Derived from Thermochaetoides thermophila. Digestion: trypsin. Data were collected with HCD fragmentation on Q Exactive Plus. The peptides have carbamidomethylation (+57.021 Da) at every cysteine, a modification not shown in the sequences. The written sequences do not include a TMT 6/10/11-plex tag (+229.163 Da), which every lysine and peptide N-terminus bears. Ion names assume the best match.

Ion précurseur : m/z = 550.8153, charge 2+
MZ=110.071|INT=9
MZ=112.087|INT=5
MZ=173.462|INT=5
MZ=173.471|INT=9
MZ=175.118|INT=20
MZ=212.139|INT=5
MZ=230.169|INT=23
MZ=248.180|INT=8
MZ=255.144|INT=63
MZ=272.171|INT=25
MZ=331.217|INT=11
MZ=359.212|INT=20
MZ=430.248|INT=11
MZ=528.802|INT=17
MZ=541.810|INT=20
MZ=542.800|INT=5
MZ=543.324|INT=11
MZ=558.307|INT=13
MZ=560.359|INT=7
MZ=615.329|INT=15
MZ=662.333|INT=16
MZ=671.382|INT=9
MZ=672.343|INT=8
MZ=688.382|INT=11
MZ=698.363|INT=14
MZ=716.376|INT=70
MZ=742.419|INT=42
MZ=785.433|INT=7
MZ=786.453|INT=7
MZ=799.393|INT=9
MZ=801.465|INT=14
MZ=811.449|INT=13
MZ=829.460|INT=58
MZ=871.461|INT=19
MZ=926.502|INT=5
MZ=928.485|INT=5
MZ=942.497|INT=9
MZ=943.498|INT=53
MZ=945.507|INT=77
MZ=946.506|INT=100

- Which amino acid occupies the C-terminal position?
  R = arginine.

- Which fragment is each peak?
    175.118 y1
  272.171 y2
  543.324 y5
  671.382 y6
  742.419 y7
  359.212 b1
  430.248 b2
  558.307 b3
  615.329 b4
  716.376 b5
  829.460 b6
  255.144 y2-NH3
  698.363 b5-H2O
  811.449 b6-H2O
  331.217 a1
  688.382 a5
  801.465 a6
  541.810 p-H2O²⁺
  112.087 imm. R-NH3
  230.169 intact tag

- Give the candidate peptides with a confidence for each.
  EAQGTIPR
ID confidence: 99%